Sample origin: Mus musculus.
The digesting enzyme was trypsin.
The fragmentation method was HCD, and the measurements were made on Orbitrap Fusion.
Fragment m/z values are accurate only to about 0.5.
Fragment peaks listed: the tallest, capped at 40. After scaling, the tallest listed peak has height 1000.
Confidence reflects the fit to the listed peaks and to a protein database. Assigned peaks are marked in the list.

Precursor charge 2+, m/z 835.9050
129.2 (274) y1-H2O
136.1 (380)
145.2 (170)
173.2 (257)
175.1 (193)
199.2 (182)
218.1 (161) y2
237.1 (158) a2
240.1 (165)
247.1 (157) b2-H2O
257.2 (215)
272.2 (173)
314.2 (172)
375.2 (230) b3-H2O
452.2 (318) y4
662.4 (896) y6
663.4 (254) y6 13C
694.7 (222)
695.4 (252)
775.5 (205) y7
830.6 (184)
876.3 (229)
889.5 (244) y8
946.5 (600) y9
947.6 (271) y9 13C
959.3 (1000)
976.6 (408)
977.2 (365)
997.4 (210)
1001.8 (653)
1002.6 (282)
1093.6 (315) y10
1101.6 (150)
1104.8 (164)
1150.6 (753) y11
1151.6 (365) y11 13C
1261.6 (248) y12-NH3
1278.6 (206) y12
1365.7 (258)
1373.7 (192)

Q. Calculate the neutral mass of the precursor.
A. Mass (neutral) 1669.795 Da, computed as (m/z − 1.00728) × 2.

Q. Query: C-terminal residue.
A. Residue: lysine (K).

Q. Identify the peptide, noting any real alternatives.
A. YTQQGFGNLPICMAK - secure, 99%

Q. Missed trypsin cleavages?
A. No.

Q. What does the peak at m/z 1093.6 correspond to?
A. m/z: 1093.6 | Ion: y10 | Description: the last 10 residues (FGNLPICMAK), charge 1+

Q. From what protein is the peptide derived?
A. Monofunctional C1-tetrahydrofolate synthase, mitochondrial (Mthfd1l, Q3V3R1), residues 894 to 908.